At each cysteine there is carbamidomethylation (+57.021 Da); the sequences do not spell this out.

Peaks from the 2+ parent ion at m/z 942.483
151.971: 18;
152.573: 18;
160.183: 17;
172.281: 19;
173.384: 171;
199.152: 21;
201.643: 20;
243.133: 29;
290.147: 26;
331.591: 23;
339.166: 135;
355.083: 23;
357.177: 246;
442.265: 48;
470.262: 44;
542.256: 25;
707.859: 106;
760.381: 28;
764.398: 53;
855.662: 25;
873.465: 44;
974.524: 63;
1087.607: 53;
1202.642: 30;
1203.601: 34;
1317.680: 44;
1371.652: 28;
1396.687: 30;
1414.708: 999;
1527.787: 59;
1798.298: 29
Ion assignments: b2 = 243.13 | y2 = 290.15 | b3-18 = 339.17 | b3 = 357.18 | a4 = 442.27 | b4 = 470.26 | y12(2+) = 707.86 | y6 = 760.38 | y13(2+) = 764.40 | y7 = 873.47 | y8 = 974.52 | y9 = 1087.61 | y10 = 1202.64 | y12-18 = 1396.69 | y12 = 1414.71 | y13 = 1527.79
Assignment: ELNLPDDLTLEELVDR [secure, 99%]
Molecular formula: C81H134N20O31
Monoisotopic mass: 1882.9524 Da
Matched intensity: 80%
Bonds covered: 9 of 15
Source protein: Esterase EstB (estB, A0A0D8FW47)
Protein positions: 161-176
Organism: Ferrimicrobium acidiphilum
Precursor neutral mass: 1882.951 Da
Residues the ladder does not order: E1-L2, P5-D6, E11-V14, D15-R16

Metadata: Species sampled: Ferrimicrobium acidiphilum DSM 19497. Sample conditions: strain: DSM 19497; material: cells. Peptides were produced with trypsin as the protease. Instrument and fragmentation method: Orbitrap Fusion, HCD.